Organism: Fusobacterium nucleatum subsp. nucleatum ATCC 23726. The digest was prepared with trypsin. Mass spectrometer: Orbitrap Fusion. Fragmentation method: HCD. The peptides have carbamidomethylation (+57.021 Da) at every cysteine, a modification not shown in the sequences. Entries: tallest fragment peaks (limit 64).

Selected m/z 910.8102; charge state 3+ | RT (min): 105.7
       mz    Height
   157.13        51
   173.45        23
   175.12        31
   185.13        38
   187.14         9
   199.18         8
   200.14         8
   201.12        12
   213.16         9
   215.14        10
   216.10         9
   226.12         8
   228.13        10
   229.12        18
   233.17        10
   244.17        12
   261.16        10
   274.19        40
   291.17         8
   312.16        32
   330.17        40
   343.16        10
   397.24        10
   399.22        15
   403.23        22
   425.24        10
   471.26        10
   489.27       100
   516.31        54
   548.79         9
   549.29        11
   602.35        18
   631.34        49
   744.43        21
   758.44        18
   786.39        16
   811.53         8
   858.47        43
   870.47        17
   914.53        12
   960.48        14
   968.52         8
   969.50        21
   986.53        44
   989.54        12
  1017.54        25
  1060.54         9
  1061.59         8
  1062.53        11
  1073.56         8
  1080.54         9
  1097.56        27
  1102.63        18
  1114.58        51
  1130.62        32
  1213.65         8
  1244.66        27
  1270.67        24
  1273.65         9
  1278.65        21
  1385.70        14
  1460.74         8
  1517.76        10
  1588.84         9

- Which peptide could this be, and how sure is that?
  1. AIVDISRDFLNTN(deam)GVQQNIDIEVR (99%)

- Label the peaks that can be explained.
  y1 +R 175.12 | y2 +V 274.19 | y3 +E 403.23 | y4 +I 516.31 | y5 +D 631.34 | y6 +I 744.43 | y7 +N 858.47 | y8 +Q 986.53 | y9 +Q 1114.58 | y10 +V 1213.65 | y11 +G 1270.67 | y12 +N(deam) 1385.70 | y22^2 1273.65 | b2 +AI 185.13 | b4 +VD 399.22 | b8 870.47 | b9 +F 1017.54 | b10 +L 1130.62 | b11 +N 1244.66 | b13 +TN(deam) 1460.74 | b14 +G 1517.76 | b23^2 1278.65 | y8-H2O 968.52 | y8-NH3 969.50 | y9-NH3 1097.56 | y9-H2O^2 548.79 | a2 157.13 | a9 989.54 | a10 1102.63 | LN-CO internal 200.14 | IS internal 201.12 | IV internal 213.16 | NT internal 216.10 | LN internal 228.13 | DI internal 229.12 | FL-CO internal 233.17 | FL internal 261.16 | NID internal 343.16 | y9-H2O^2 13C 549.29